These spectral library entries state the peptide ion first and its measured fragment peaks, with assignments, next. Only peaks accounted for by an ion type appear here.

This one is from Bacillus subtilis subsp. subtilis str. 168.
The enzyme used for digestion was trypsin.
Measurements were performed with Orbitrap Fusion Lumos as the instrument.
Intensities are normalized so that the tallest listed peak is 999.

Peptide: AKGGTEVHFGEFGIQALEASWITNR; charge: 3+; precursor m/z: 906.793
200.139=140 "b2"
272.134=115 "y2-NH3"
390.210=430 "y3"
503.294=387 "y4"
659.315=330 "b13++"
689.372=257 "y5"
715.857=345 "b14++"
776.405=510 "y6"
779.885=645 "b15++"
815.405=742 "b16++"
847.441=772 "y7"
871.946=505 "b17++"
896.452=232 "y16++"
901.122=267 "precursor-NH3+++"
936.468=257 "b18++"
971.986=143 "b19++"
976.484=999 "y8"
1006.496=117 "b20-H2O++"
1038.522=128 "y18++"
1089.568=562 "y9"
1160.606=556 "y10"
1260.120=201 "y23++"
1288.664=386 "y11"
1300.586=178 "b13-NH3"
1430.709=119 "b14"
1431.708=156 "b14 13C"
1458.767=139 "y13"
Match confidence: 0.99